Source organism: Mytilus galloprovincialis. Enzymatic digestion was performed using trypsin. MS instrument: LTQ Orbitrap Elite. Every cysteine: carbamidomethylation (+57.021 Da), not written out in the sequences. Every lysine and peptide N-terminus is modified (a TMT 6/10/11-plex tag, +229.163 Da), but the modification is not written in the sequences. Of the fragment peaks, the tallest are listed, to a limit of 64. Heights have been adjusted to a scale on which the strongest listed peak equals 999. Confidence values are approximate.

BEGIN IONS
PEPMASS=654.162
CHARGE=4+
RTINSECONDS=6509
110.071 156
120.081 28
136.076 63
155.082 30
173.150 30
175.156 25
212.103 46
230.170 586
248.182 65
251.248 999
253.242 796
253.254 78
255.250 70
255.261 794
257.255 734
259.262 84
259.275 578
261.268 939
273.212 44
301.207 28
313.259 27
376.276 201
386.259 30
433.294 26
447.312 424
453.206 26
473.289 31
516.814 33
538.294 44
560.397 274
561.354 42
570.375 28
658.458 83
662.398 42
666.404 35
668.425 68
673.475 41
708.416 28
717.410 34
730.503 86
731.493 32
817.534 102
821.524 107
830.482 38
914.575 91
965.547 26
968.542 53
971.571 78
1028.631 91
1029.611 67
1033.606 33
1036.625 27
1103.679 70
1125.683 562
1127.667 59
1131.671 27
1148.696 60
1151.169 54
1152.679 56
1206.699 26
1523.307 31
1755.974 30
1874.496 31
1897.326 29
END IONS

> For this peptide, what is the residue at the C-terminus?
That is lysine (K).

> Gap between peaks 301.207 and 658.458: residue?
The two peaks differ by 357.251; this matches lysine (K) with a TMT 6/10/11-plex tag, residue mass 357.258.

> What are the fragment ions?
230.170 [intact tag], 1125.683 [y_10], 447.312 [y_2], 560.397 [y_3], 376.276 [y_1], 821.524 [b_3], 817.534 [y_6], 1028.631 [y_9], 730.503 [y_5], 658.458 [b_2], 668.425 [internal PNVK], 136.076 [imm. Y], 1148.696 [y_16-NH3^2], 212.103 [internal PGG], 273.212 [a_1], 673.475 [y_4], 516.814 [b_5^2], 301.207 [b_1], 453.206 [internal PGGPSG]

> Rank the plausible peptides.
AKYPNVKPGGPSGLLAK [0.99]

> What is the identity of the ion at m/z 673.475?
m/z: 673.475 | Ion: y_4 | Description: the last 4 residues (LLAK), charge 1+

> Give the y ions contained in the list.
y1, y2, y3, y4, y5, y6, y9 and y10.

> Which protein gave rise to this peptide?
cAMP-regulated phosphoprotein 19 (MGAL_10B003371, A0A8B6DBX6), residues 37 to 53.

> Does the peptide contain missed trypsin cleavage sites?
1, C-terminal to K2.